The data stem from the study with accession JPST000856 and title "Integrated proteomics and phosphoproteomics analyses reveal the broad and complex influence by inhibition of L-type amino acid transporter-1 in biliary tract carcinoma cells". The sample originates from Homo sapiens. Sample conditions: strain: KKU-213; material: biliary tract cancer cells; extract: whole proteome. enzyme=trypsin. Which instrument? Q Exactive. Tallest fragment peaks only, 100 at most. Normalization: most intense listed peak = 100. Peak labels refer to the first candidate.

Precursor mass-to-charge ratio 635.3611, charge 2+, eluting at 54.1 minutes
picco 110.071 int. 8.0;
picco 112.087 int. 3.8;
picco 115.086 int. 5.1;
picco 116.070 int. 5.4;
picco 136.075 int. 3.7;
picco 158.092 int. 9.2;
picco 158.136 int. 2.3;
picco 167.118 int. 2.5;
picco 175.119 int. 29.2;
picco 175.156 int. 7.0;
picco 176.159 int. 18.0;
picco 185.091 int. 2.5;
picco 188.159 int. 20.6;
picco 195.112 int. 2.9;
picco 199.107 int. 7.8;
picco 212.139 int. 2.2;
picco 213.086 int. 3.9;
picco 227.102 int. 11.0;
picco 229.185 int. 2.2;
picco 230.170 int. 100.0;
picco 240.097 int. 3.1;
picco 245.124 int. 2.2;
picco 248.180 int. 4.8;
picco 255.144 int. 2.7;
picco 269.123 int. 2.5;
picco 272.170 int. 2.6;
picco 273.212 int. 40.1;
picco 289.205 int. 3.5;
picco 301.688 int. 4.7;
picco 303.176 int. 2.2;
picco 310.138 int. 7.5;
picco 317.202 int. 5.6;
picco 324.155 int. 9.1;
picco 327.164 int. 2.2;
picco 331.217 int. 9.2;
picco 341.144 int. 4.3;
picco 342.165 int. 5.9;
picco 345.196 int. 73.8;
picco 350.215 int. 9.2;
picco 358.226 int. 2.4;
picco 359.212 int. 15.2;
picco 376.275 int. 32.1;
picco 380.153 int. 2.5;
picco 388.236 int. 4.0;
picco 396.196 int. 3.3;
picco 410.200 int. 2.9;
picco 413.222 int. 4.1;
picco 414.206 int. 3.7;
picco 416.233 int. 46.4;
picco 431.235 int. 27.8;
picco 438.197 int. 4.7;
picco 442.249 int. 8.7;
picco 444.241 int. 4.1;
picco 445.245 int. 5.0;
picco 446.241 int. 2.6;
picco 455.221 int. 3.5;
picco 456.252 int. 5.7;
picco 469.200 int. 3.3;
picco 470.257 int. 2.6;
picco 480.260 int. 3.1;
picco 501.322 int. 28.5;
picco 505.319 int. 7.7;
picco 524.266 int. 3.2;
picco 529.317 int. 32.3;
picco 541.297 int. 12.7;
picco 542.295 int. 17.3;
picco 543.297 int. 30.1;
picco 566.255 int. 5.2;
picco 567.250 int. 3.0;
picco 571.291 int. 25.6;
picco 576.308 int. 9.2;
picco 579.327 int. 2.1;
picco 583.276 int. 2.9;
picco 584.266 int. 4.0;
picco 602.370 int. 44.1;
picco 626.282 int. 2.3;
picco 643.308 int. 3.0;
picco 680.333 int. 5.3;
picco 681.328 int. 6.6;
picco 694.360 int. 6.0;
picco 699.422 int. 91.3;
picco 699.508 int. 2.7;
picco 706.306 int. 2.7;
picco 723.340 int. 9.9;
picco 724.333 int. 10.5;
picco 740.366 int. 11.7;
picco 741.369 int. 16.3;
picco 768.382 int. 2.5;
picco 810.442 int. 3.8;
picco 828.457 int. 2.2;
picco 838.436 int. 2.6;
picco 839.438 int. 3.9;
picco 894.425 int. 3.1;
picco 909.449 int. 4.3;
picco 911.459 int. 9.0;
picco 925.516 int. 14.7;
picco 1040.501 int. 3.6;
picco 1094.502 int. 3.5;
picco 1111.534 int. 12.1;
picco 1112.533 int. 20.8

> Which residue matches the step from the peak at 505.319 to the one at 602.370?
It works out to 97.051, which fits proline (P) (residue mass 97.053).

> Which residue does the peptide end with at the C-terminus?
The residue is lysine (K).

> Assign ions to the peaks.
376.275 [y1] | 505.319 [y2] | 602.370 [y3] | 699.422 [y4] | 350.215 [y4++] | 828.457 [y5] | 925.516 [y6] | 345.196 [b1] | 442.249 [b2] | 571.291 [b3] | 317.202 [a1] | 543.297 [a3] | 324.155 [int(PEP)] | 230.170 [whole tag]

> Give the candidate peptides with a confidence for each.
[TMT6plex]-DPEPPEK[TMT6plex]
Assignment confidence: 0.99

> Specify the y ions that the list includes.
y1, y2, y3, y4, y5 and y6.